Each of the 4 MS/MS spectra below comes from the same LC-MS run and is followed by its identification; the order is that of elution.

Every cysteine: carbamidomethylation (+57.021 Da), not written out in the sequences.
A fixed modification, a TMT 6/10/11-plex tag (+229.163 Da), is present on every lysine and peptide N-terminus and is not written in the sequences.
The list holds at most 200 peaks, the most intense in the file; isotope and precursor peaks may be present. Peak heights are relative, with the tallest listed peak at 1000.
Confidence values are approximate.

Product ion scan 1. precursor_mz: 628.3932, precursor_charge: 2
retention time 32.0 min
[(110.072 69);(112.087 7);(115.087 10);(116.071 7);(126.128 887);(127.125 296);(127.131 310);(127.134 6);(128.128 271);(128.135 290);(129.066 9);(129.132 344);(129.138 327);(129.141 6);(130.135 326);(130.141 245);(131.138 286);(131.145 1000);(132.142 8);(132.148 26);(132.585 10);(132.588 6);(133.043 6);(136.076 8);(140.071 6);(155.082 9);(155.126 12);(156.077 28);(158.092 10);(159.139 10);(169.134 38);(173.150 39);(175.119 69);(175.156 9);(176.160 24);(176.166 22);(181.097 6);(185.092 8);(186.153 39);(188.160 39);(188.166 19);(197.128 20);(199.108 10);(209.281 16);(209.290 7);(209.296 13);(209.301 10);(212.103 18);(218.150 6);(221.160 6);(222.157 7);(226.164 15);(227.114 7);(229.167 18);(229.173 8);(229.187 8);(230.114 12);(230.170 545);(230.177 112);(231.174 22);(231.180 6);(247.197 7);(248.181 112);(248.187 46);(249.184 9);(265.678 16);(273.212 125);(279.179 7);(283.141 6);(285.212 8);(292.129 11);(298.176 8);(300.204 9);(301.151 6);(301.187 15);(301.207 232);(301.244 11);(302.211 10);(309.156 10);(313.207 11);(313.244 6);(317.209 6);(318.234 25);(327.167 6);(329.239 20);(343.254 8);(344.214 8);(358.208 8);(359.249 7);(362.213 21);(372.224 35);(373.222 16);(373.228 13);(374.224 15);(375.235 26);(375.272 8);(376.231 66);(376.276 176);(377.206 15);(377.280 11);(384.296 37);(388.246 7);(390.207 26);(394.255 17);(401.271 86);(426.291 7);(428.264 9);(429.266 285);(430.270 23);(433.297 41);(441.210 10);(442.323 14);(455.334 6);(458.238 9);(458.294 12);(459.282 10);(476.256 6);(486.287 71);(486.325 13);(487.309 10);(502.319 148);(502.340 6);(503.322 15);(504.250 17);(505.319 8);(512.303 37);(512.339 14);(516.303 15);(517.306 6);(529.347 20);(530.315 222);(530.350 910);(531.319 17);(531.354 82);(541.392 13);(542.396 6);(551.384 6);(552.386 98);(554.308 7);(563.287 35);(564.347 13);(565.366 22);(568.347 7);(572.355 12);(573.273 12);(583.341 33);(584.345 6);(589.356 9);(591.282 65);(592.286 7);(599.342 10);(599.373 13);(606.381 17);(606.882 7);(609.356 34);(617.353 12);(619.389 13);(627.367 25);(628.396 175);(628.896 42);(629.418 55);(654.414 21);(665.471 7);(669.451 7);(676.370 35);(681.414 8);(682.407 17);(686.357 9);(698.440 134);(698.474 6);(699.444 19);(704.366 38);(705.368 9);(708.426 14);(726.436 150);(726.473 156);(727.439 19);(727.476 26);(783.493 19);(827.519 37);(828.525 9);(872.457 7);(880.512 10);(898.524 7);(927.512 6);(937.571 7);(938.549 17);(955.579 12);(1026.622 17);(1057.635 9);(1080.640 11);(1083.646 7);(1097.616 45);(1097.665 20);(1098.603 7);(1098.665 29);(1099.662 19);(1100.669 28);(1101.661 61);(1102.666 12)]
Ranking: {"AQTPVPGK": "99%"}
Monoisotopic mass: 1254.7702 Da | Mass error: +1.3 ppm | Species: Homo sapiens | Residues the ladder does not order: P4-V5
Assignments: 126.128 tag reporter; 127.125 tag reporter; 127.131 tag reporter; 127.134 tag reporter; 128.128 tag reporter; 128.135 tag reporter; 129.132 tag reporter; 129.138 tag reporter; 129.141 tag reporter; 130.135 tag reporter; 130.141 tag reporter; 131.138 tag reporter; 131.145 tag reporter; 132.142 tag reporter isotope; 132.148 tag reporter isotope; 155.082 int. PG; 169.134 int. PV-CO; 181.097 int. TP-H2O; 197.128 int. PV; 199.108 int. TP; 212.103 int. QT-H2O; 230.114 int. QT; 230.170 cleaved tag; 231.174 cleaved tag isotope; 273.212 a1+; 298.176 int. TPV; 301.207 b1+; 302.211 b1+ isotope; 309.156 int. QTP-H2O; 327.167 int. QTP; 359.249 y1-NH3+; 376.276 y1+; 377.280 y1+ isotope; 401.271 a2+; 429.266 b2+; 430.270 b2+ isotope; 433.297 y2+; 502.319 a3+; 503.322 a3+ isotope; 512.303 b3-H2O+; 512.339 y3-H2O+; 530.315 b3+; 530.350 y3+; 531.319 b3+ isotope; 531.354 y3+ isotope; 609.356 b4-H2O+; 619.389 precursor-H2O++; 628.396 precursor++; 628.896 precursor++ isotope; 698.440 a5+; 699.444 a5+ isotope; 708.426 b5-H2O+; 726.436 b5+; 726.473 y5+; 727.439 b5+ isotope; 727.476 y5+ isotope; 827.519 y6+; 828.525 y6+ isotope; 880.512 b7+; 937.571 y7-H2O+; 938.549 y7-NH3+; 955.579 y7+

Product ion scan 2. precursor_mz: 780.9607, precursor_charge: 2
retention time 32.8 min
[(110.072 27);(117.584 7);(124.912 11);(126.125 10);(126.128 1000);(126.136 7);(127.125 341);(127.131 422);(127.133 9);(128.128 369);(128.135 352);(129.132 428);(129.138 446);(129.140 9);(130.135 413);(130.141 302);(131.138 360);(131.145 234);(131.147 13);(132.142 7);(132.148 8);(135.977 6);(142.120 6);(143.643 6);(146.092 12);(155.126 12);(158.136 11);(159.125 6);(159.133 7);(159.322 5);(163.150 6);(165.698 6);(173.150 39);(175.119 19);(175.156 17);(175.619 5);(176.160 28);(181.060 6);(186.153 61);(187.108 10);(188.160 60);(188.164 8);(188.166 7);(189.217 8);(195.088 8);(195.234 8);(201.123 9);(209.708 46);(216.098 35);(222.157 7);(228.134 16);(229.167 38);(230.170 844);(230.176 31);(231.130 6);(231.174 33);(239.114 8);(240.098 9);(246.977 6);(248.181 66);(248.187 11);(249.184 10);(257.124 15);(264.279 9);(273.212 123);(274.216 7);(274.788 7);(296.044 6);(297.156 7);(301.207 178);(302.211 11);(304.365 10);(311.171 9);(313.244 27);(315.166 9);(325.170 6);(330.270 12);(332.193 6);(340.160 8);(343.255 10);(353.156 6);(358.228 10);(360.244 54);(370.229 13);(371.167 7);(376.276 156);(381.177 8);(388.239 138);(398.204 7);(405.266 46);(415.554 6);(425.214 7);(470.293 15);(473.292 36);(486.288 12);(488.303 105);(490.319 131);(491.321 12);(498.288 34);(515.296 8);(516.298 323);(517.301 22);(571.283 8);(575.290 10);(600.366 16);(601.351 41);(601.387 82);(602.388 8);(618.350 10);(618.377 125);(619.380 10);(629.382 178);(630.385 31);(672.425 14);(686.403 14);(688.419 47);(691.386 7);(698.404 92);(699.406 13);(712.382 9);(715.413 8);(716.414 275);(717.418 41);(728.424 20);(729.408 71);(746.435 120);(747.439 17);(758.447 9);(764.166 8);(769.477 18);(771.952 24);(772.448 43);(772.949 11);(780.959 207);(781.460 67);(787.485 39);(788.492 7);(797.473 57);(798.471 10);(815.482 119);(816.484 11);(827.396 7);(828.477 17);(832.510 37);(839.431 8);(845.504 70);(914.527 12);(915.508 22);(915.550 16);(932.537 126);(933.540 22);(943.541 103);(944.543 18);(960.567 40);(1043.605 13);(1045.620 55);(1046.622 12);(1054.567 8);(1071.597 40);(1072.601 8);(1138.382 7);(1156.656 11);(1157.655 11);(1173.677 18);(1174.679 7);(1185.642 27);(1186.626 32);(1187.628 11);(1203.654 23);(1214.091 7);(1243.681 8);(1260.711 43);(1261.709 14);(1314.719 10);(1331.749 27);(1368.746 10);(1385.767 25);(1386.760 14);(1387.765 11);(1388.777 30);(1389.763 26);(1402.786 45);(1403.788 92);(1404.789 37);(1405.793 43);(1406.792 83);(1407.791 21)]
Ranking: {"ASQLSVQQNK": "99%"}
Monoisotopic mass: 1559.9037 Da | Mass error: +2.0 ppm | Residues the ladder does not order: none
Assignments: 126.125 tag reporter; 126.128 tag reporter; 126.136 tag reporter; 127.125 tag reporter; 127.131 tag reporter; 127.133 tag reporter; 128.128 tag reporter; 128.135 tag reporter; 129.132 tag reporter; 129.138 tag reporter; 129.140 tag reporter; 130.135 tag reporter; 130.141 tag reporter; 131.138 tag reporter; 131.145 tag reporter; 131.147 tag reporter; 132.142 tag reporter isotope; 132.148 tag reporter isotope; 187.108 int. SV; 201.123 int. LS; 216.098 int. SQ; 228.134 int. VQ; 230.170 cleaved tag; 231.174 cleaved tag isotope; 257.124 int. QQ; 273.212 a1+; 274.216 a1+ isotope; 297.156 int. SVQ-H2O; 301.207 b1+; 302.211 b1+ isotope; 315.166 int. SVQ; 360.244 a2+; 370.229 b2-H2O+; 371.167 int. QQN; 376.276 y1+; 388.239 b2+; 473.292 y2-NH3+; 488.303 a3+; 490.319 y2+; 491.321 y2+ isotope; 498.288 b3-H2O+; 516.298 b3+; 517.301 b3+ isotope; 600.366 y3-H2O+; 601.351 y3-NH3+; 601.387 a4+; 602.388 a4+ isotope; 618.377 y3+; 619.380 y3+ isotope; 629.382 b4+; 630.385 b4+ isotope; 688.419 a5+; 698.404 b5-H2O+; 699.406 b5-H2O+ isotope; 716.414 b5+; 717.418 b5+ isotope; 728.424 y4-H2O+; 729.408 y4-NH3+; 746.435 y4+; 747.439 y4+ isotope; 771.952 precursor-H2O++; 772.448 precursor-NH3++; 772.949 precursor-NH3++ isotope; 780.959 precursor++; 781.460 precursor++ isotope; 787.485 a6+; 788.492 a6+ isotope; 797.473 b6-H2O+; 798.471 b6-H2O+ isotope; 815.482 b6+; 816.484 b6+ isotope; 828.477 y5-NH3+; 845.504 y5+; 914.527 y6-H2O+; 915.508 y6-NH3+; 915.550 a7+; 932.537 y6+; 933.540 y6+ isotope; 943.541 b7+; 944.543 b7+ isotope; 1043.605 a8+; 1045.620 y7+; 1046.622 y7+ isotope; 1054.567 b8-NH3+; 1071.597 b8+; 1072.601 b8+ isotope; 1156.656 y8-NH3+; 1157.655 a9+; 1173.677 y8+; 1174.679 y8+ isotope; 1185.642 b9+; 1243.681 y9-NH3+; 1260.711 y9+; 1261.709 y9+ isotope

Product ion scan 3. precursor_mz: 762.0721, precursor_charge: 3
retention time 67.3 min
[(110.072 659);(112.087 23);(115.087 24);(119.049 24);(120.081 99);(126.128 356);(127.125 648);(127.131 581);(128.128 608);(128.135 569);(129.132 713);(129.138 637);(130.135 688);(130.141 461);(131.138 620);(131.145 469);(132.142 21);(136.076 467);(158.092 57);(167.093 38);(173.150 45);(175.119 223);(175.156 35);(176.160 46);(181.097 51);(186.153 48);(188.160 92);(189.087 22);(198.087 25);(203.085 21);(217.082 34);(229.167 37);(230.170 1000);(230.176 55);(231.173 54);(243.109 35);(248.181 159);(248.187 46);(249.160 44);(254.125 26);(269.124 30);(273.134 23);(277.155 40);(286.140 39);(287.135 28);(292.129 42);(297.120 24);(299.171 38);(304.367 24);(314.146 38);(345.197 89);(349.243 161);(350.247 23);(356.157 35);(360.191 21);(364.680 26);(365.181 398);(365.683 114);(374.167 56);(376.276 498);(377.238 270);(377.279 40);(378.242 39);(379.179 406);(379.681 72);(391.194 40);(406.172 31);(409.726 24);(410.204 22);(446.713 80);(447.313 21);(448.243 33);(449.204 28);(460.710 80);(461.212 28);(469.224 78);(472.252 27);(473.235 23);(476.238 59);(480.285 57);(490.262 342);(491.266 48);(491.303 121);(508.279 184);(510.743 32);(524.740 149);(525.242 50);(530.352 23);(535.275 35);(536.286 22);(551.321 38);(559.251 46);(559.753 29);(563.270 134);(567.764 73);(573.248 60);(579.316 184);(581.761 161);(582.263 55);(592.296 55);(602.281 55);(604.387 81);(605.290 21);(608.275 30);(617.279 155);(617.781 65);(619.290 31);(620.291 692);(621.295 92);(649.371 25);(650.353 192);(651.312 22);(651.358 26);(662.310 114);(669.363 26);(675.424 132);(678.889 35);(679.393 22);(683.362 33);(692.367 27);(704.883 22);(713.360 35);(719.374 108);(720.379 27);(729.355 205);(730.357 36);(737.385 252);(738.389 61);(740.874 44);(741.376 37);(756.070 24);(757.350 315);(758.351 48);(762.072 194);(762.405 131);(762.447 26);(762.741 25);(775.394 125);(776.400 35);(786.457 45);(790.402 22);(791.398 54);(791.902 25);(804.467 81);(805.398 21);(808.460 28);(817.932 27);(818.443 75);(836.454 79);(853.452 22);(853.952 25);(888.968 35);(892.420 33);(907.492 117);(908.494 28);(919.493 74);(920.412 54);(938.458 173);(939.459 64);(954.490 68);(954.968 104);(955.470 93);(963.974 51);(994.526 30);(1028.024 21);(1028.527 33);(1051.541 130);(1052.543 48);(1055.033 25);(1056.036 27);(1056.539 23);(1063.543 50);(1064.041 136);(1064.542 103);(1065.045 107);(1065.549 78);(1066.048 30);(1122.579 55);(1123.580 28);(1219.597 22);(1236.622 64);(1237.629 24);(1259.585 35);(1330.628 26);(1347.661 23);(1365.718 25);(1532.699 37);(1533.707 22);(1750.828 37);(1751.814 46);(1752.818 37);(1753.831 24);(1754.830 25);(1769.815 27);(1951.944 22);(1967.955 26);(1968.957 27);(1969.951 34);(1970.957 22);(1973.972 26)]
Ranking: {"FMAASVASTNRDEALDK": "99%"}
Monoisotopic mass: 2283.1935 Da | Mass error: +0.4 ppm | Species: Homo sapiens | Residues the ladder does not order: T9-R11
Assignments: 112.087 imm R-NH3; 120.081 imm F; 126.128 tag reporter; 127.125 tag reporter; 127.131 tag reporter; 128.128 tag reporter; 128.135 tag reporter; 129.132 tag reporter; 129.138 tag reporter; 130.135 tag reporter; 130.141 tag reporter; 131.138 tag reporter; 131.145 tag reporter; 132.142 tag reporter isotope; 230.170 cleaved tag; 231.173 cleaved tag isotope; 349.243 a1+; 350.247 a1+ isotope; 374.167 int. ASTN; 376.276 y1+; 377.238 b1+; 377.279 y1+ isotope; 378.242 b1+ isotope; 480.285 a2+; 491.303 y2+; 508.279 b2+; 551.321 a3+; 579.316 b3+; 604.387 y3+; 650.353 b4+; 651.358 b4+ isotope; 675.424 y4+; 683.362 b11++; 719.374 b5-H2O+; 720.379 b5-H2O+ isotope; 737.385 b5+; 738.389 b5+ isotope; 740.874 b12++; 741.376 b12++ isotope; 756.070 precursor-H2O+++; 762.072 precursor+++; 762.405 precursor+++ isotope; 762.741 precursor+++ 2nd isotope; 786.457 y5-H2O+; 804.467 y5+; 805.398 b13++; 808.460 a6+; 817.932 y13++; 818.443 b6-H2O+; 836.454 b6+; 853.452 y14++; 853.952 y14++ isotope; 888.968 y15++; 907.492 b7+; 908.494 b7+ isotope; 919.493 y6+; 954.490 y16++; 954.968 b16++; 955.470 b16++ isotope; 994.526 b8+; 1365.718 b11+

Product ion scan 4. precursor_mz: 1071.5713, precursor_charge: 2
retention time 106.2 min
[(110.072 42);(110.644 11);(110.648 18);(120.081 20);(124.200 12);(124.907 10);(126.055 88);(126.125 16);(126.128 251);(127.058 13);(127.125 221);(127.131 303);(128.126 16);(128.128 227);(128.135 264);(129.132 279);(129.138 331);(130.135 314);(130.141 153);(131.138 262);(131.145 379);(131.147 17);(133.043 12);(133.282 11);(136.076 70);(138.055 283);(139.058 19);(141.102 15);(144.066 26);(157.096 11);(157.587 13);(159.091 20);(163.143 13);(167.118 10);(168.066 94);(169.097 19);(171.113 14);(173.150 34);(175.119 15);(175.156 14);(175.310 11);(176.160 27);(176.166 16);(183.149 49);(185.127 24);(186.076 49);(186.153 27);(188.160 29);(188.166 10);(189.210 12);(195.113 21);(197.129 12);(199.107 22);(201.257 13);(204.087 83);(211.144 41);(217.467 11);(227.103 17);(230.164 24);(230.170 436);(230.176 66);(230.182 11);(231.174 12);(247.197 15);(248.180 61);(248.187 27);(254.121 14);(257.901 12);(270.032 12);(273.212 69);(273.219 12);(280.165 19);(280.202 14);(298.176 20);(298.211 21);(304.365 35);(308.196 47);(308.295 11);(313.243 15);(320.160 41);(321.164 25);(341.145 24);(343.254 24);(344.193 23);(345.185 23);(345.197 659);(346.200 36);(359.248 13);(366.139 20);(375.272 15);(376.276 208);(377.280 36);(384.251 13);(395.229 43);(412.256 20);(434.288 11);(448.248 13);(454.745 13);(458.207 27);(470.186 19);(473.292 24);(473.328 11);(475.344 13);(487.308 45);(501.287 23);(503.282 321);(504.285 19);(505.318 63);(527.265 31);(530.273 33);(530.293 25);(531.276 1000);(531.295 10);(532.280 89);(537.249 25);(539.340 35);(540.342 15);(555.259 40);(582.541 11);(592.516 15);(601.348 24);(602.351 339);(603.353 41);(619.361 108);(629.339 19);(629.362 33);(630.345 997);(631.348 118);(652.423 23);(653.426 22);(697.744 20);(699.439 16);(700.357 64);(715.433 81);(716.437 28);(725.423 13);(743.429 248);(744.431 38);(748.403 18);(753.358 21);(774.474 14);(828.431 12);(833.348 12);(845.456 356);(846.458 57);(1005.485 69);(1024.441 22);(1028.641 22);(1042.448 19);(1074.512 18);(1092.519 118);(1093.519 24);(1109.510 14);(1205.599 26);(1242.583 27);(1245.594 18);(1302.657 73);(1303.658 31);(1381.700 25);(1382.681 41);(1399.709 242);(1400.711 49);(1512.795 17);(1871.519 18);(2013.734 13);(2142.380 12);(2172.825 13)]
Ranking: {"DWVIPPISCPENEK": "99%"}
Monoisotopic mass: 2141.1233 Da | Mass error: +2.2 ppm | Species: Homo sapiens | Residues the ladder does not order: none
Assignments: 126.125 tag reporter; 126.128 tag reporter; 127.125 tag reporter; 127.131 tag reporter; 128.126 tag reporter; 128.128 tag reporter; 128.135 tag reporter; 129.132 tag reporter; 129.138 tag reporter; 130.135 tag reporter; 130.141 tag reporter; 131.138 tag reporter; 131.145 tag reporter; 131.147 tag reporter; 133.043 imm C(cam); 159.091 imm W; 167.118 int. PP-CO; 183.149 int. IP-CO; 195.113 int. PP; 199.107 int. PE-CO; 211.144 int. IP; 227.103 int. PE; 230.170 cleaved tag; 231.174 cleaved tag isotope; 280.165 int. PIS-H2O; 298.176 int. PIS; 308.196 int. IPP; 341.145 int. PEN; 345.197 b1+; 346.200 b1+ isotope; 359.248 y1-NH3+; 376.276 y1+; 377.280 y1+ isotope; 395.229 int. PPIS; 458.207 int. PISC; 470.186 int. PENE; 487.308 y2-H2O+; 503.282 a2+; 504.285 a2+ isotope; 505.318 y2+; 531.276 b2+; 532.280 b2+ isotope; 555.259 int. PPISC; 601.348 y3-H2O+; 602.351 a3+; 603.353 a3+ isotope; 619.361 y3+; 630.345 b3+; 631.348 b3+ isotope; 700.357 y10++; 715.433 a4+; 716.437 a4+ isotope; 725.423 b4-H2O+; 743.429 b4+; 744.431 b4+ isotope; 748.403 y4+; 828.431 y5-NH3+; 845.456 y5+; 846.458 y5+ isotope; 1005.485 y6+; 1074.512 y7-H2O+; 1092.519 y7+; 1093.519 y7+ isotope; 1205.599 y8+; 1302.657 y9+; 1303.658 y9+ isotope; 1381.700 y10-H2O+; 1382.681 y10-NH3+; 1399.709 y10+; 1400.711 y10+ isotope; 1512.795 y11+

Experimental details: The biological material was derived from Homo sapiens. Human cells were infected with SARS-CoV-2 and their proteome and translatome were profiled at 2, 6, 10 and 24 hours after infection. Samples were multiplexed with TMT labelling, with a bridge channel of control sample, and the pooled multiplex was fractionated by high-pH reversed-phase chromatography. Experimental condition: run type: fraction series; material: cells; fraction: 5. For digestion, trypsin was used. Peptides were fragmented with HCD and the spectra were recorded on Q Exactive HF.